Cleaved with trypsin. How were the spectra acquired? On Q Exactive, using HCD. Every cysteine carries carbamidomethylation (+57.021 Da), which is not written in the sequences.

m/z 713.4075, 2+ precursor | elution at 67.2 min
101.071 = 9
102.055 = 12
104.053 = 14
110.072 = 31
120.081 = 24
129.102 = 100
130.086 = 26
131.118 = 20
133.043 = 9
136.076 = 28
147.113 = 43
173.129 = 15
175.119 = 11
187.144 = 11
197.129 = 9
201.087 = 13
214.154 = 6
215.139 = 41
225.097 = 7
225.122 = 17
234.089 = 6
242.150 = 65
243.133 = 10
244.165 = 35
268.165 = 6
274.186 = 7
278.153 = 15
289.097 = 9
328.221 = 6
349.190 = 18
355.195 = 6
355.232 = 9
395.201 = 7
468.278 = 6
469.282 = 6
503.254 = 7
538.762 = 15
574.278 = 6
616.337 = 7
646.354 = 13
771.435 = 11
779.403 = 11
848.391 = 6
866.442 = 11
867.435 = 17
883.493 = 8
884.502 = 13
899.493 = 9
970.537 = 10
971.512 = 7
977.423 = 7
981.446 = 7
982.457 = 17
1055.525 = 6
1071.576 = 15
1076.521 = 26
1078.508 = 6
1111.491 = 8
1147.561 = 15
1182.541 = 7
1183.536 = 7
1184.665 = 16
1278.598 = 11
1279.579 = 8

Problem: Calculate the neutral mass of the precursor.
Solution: A neutral mass of 1424.800 Da follows from (m/z − 1.00728) × 2.

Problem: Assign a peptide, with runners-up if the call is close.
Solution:
#1 LQLTAQSQVNVPK 99%

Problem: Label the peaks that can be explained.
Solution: 147.113 y1; 244.165 y2; 771.435 y7; 899.493 y8; 970.537 y9; 1071.576 y10; 1184.665 y11; 242.150 b2; 355.232 b3; 129.102 y1-H2O; 130.086 y1-NH3; 225.122 b2-NH3; 214.154 a2; 101.071 Imm-Q

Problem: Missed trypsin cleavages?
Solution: None present.

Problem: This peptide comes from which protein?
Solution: Menin (NEMVEDRAFT_v1g241841, A7RZU9), residues 471 to 483.